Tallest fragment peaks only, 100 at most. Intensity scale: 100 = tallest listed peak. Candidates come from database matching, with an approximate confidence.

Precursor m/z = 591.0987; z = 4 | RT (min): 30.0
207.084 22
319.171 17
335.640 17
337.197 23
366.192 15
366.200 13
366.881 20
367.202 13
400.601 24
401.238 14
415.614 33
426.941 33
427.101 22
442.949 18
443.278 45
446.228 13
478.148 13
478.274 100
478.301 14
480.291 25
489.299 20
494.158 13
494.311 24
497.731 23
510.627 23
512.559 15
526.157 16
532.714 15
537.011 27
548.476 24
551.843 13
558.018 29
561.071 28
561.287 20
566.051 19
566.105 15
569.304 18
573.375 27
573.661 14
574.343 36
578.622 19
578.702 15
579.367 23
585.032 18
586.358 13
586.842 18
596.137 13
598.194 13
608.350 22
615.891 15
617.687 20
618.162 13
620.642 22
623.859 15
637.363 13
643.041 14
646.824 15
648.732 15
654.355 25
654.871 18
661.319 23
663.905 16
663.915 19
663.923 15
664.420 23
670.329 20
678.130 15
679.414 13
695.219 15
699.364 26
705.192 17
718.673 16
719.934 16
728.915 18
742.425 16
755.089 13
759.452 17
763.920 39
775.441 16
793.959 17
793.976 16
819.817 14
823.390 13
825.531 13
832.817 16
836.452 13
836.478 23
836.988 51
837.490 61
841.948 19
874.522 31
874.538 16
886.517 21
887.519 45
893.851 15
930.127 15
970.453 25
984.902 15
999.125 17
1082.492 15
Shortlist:
#1 HNLLLVSEEPKVKEMVRVLK: 60%
Assignments: a3 at 337.20; y11 3+ at 442.95; b4 at 478.27; b5-NH3 at 574.34; prec-NH3 4+ at 586.84; y11 2+ at 663.92; y11 2+ iso1 at 664.42; y12-NH3 2+ at 719.93; b7-H2O at 759.45; y14 2+ at 836.48; y7 at 874.52

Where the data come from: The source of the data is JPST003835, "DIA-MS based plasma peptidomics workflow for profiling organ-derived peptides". The sample is from Mus musculus. Experimental condition: material: kidney; extract: endogenous peptide extract. Enzyme: none (no digestion step). The instrument was timsTOF HT.